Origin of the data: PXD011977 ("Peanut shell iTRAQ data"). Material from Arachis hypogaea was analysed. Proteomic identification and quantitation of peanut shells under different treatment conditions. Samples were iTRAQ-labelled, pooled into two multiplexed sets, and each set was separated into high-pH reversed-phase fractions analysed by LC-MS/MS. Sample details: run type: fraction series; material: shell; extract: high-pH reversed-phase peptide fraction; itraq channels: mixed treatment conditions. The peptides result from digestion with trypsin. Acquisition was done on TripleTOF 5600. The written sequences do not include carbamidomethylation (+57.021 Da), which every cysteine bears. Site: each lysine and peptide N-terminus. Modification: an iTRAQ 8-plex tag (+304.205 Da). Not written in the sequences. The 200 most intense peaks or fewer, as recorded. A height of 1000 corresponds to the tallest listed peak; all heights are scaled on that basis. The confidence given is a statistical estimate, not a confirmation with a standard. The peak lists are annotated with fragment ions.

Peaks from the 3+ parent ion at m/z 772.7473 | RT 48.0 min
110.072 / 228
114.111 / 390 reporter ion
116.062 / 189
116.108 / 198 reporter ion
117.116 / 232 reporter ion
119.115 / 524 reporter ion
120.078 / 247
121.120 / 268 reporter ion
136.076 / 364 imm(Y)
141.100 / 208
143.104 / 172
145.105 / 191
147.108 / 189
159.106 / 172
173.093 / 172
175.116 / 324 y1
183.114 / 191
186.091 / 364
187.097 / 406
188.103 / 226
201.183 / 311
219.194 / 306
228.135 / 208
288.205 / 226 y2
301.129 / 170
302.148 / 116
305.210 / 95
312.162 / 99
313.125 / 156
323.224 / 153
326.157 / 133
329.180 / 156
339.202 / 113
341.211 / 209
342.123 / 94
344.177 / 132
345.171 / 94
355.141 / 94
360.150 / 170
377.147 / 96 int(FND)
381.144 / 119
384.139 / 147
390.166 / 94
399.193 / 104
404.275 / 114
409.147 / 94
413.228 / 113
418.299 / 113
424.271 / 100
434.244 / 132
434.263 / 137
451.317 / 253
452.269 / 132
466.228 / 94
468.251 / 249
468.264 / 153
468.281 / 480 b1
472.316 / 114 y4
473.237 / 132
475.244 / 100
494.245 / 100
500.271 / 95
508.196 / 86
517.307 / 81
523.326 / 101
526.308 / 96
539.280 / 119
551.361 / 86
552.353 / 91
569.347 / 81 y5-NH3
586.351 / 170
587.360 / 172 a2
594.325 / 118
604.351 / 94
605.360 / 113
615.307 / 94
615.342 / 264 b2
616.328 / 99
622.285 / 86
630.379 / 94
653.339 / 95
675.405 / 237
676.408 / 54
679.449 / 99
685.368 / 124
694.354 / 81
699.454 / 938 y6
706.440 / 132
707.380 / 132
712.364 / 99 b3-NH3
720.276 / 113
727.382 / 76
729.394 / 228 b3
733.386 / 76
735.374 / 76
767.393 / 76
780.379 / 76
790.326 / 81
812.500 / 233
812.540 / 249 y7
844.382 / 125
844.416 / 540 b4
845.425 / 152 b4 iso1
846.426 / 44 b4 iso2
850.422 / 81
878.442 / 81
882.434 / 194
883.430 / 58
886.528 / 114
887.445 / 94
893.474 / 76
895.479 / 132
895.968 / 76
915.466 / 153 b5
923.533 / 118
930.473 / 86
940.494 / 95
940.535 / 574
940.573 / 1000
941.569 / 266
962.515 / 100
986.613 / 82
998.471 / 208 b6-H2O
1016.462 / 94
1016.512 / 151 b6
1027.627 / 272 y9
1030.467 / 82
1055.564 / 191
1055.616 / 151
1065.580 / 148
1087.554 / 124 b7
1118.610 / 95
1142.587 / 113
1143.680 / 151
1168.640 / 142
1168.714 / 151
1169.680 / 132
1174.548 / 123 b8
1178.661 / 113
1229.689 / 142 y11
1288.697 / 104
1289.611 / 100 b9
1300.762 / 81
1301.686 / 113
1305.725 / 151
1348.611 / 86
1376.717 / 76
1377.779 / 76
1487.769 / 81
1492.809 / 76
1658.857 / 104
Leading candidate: YFNDATASDSQIINLALR
Conf.: 99%
Theoretical neutral mass: 2315.2064 Da
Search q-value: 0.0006
Measured neutral mass: 2315.220 Da
Residues the ladder does not order: S10-Q11, I13-N14, L15-A16